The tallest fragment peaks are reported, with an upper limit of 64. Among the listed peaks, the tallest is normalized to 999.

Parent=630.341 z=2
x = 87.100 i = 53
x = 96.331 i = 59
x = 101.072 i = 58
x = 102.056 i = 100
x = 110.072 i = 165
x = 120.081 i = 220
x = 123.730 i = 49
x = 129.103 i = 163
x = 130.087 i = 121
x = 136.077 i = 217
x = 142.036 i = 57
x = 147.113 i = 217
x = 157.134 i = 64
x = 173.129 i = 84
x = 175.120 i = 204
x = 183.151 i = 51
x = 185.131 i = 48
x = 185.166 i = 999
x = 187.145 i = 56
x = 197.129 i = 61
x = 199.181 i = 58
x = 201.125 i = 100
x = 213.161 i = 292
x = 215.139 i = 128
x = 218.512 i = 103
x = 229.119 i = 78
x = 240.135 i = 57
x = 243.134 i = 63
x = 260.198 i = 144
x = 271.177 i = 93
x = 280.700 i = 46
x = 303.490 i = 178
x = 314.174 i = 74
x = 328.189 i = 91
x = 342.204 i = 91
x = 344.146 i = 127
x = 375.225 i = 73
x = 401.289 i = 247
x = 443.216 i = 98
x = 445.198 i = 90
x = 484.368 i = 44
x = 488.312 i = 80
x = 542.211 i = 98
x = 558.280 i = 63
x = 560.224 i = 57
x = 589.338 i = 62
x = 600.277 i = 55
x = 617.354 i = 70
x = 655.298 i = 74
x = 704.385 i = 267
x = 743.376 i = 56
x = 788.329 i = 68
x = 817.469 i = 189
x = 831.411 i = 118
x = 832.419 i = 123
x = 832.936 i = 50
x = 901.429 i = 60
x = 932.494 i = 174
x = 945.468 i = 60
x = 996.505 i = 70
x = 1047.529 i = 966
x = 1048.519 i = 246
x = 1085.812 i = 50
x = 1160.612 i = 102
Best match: VIDDLSELDIK [secure]
Modifications: none | Chemical formula: C55H94N12O21 | Theoretical neutral mass: 1258.6656 Da | Intensity explained: 58% | Residues whose order the peaks leave open: none
Labelled peaks:
  147.113 y1
  260.198 y2
  375.225 y3
  488.312 y4
  617.354 y5
  704.385 y6
  817.469 y7
  932.494 y8
  1047.529 y9
  1160.612 y10
  213.161 b2
  328.189 b3
  443.216 b4
  129.103 y1-H2O
  130.087 y1-NH3
  185.166 a2
  173.129 int LS-CO
  201.125 int LS
  215.139 int EL-CO
  229.119 int ID
  243.134 int EL
  342.204 int LDI
  344.146 int IDD
  445.198 int DLSE
  102.056 Imm-E

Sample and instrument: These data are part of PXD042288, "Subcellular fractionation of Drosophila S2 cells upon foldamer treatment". The biological source of the sample is Drosophila melanogaster. Experimental condition: material: cultured cells; medium: Schneider's Drosophila medium; time: 48 h. Proteins were subjected to digestion with trypsin. Instrument used: Q Exactive HF. Fragmentation used: HCD.